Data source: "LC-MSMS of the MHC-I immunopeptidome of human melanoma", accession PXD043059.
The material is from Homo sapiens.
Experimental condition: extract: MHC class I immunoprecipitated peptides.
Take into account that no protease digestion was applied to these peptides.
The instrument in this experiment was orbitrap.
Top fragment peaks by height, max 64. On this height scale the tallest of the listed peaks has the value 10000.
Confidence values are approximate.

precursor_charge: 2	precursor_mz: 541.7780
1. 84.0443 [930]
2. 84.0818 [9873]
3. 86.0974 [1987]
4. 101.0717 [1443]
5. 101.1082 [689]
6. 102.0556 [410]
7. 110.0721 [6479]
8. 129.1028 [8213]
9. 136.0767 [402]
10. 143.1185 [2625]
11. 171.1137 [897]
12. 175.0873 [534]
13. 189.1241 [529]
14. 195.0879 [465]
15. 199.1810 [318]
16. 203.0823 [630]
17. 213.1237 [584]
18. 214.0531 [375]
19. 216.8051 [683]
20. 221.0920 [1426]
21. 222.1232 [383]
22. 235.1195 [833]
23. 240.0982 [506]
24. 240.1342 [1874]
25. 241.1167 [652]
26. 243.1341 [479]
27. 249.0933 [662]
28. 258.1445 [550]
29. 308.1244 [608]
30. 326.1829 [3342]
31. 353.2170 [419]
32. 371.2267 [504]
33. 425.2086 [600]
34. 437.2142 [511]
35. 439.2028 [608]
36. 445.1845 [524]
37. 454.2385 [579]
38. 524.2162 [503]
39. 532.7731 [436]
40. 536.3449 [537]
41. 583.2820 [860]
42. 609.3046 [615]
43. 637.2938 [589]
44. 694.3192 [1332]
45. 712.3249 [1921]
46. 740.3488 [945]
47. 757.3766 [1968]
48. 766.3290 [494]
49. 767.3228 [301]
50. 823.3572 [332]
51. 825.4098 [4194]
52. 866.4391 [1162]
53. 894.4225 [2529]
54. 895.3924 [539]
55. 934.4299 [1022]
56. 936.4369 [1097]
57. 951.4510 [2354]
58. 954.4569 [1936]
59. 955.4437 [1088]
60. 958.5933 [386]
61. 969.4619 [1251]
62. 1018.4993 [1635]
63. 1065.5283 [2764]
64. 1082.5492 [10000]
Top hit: KELEEQHGI (99%)
Mods: none | Formula: C46H75N13O17 | Calculated monoisotopic mass: 1081.5404 Da | Mass error: +1.0 ppm | Explained intensity: 68% | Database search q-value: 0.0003 | Species: Homo sapiens | Precursor neutral mass: 1081.541 Da
Annotation: imm E-H2O = 84.0443; imm K-NH3 = 84.0818; imm L/I = 86.0974; imm Q = 101.0717; a1 = 101.1082; imm E = 102.0556; imm H = 110.0721; y2-H2O = 171.1137; y2 = 189.1241; internal HG = 195.0879; b2-H2O = 240.1342; b2-NH3 = 241.1167; internal EL = 243.1341; b2 = 258.1445; y3 = 326.1829; b3-H2O = 353.2170; b3 = 371.2267; y4-NH3 = 437.2142; b7-NH3++ = 439.2028; y4 = 454.2385; parent-H2O++ = 532.7731; y5 = 583.2820; y6-H2O = 694.3192; y6 = 712.3249; b6-NH3 = 740.3488; b6 = 757.3766; y7 = 825.4098; a7 = 866.4391; b7 = 894.4225; b8-NH3 = 934.4299; y8-H2O = 936.4369; b8 = 951.4510; y8 = 954.4569; parent = 1082.5492